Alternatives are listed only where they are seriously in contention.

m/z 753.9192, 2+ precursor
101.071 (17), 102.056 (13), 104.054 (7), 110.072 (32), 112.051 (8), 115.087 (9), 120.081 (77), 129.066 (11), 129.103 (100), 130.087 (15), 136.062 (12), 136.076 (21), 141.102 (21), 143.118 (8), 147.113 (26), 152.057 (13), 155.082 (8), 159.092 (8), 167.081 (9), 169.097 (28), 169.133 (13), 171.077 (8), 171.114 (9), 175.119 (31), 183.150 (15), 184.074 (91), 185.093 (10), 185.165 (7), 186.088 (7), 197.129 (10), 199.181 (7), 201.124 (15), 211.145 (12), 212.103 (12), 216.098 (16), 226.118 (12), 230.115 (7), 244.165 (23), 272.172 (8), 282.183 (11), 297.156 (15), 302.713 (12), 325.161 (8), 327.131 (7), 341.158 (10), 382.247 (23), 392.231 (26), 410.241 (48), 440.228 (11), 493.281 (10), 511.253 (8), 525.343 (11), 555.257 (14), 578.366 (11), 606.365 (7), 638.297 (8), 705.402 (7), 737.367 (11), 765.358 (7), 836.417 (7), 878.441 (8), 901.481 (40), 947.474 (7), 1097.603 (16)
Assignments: y1 at 147.11 | y8 at 901.48 | y10 at 1097.60 | b3 at 297.16 | b4 at 410.24 | b6 at 606.37 | y1-H2O at 129.10 | y1-NH3 at 130.09 | b4-H2O at 392.23 | a4 at 382.25 | a6 at 578.37 | Q immonium at 101.07 | W immonium at 159.09
Potential peptides:
#1 [Gln->pyro-Glu]-QGKLPVPGWVDTVK (probable)
Modifications: cyclisation to pyroglutamate on the N-terminus; Elemental formula: C71H111N17O19; Calculated monoisotopic mass: 1505.8242 Da; Share of listed intensity explained: 32%; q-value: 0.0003; From protein: 40S ribosomal protein S19 (NCU07826, Q7SBD8); Organism: Neurospora crassa; Measured neutral mass: 1505.824 Da; Order not shown by the fragments: Q1-K3, P5-V6, P7-V13

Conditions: The sample was obtained from Neurospora crassa. Sample details: strain: FGSC 2489; genotype: wild type; medium: Vogel's salts, pre-grown on 2% sucrose; treatment: glucomannodextrins; dose: 2 mM; time: 2 minute; extract: IMAC phosphopeptide enrichment. Digest: trypsin. Instrument: Q Exactive.